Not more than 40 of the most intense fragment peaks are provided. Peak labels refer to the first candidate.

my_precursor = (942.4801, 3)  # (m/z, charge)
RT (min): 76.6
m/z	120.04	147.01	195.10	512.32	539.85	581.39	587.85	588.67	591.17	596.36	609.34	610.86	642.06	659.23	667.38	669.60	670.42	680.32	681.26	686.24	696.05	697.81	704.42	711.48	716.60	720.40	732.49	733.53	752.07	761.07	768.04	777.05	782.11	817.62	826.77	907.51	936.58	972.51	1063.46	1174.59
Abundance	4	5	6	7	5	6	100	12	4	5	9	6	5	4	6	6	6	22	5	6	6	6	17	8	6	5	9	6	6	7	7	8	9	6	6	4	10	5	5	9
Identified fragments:
ion	m/z
y1 +K	147.01
y6	667.38
y11	1174.59
y11^2	587.85
b2 +GH	195.10
b6	609.34
b7 +A	680.32
b12	1063.46
b13^2 +Q	596.36
y7-H2O	720.40
b15-H2O^2	704.42
b16-H2O^2	761.07
a6	581.39
a10	907.51
parent-H2O^3	936.58
immonium F	120.04
b7 13C	681.26
Best hit: GHVESVAPGTGAQFSLLPPQNATGNFTK
Est. probability: 90%
Mass error: +1.4 ppm | Explained intensity: 60% | Bond coverage: 8 of 27 | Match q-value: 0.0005 | Observed mass: 2824.418 Da

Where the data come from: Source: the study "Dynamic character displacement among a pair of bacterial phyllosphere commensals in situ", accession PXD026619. The study covers Rhizobium sp. Leaf68 and Sphingomonas sp. Leaf257. Digestion was done with trypsin. The instrument in this experiment was Orbitrap Fusion; ions were fragmented by HCD. MS2 resolution: low (0.5 m/z tolerance).